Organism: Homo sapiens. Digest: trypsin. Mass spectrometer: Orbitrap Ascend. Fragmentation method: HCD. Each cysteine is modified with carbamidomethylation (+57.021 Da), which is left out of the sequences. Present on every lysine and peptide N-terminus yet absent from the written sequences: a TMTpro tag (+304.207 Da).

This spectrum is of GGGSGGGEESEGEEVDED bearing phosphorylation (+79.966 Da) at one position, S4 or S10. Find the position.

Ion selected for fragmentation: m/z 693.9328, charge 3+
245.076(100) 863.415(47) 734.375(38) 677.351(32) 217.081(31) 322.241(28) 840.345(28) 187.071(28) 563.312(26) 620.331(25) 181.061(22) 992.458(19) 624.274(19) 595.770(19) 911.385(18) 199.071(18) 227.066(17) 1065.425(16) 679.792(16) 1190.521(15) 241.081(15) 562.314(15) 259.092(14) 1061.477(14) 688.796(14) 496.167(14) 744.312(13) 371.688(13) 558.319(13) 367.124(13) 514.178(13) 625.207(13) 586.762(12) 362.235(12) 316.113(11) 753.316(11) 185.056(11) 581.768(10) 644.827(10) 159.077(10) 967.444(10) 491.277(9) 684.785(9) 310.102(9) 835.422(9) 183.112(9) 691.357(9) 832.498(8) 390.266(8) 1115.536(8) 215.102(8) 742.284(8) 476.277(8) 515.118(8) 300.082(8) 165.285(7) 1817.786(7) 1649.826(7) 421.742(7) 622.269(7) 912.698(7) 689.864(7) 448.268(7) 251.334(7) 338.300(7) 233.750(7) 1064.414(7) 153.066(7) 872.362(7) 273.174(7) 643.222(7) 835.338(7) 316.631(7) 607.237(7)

b6 at 677.351, b7 at 734.375 and b8 at 863.415 can be matched with the modification on S10, but not with it on S4. The site is S10: GGGSGGGEES(+79.97)EGEEVDED.

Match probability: 0.99
Annotation: 362.235 b1 +G, 476.277 b3 +GG, 563.312 b4 +S, 620.331 b5 +G, 677.351 b6 +G, 734.375 b7 +G, 863.415 b8 +E, 992.458 b9 +E, 245.076 y2-H2O, 1061.477 b10-H3PO4, 1190.521 b11-H3PO4, 835.422 a8, 316.113 internal GEE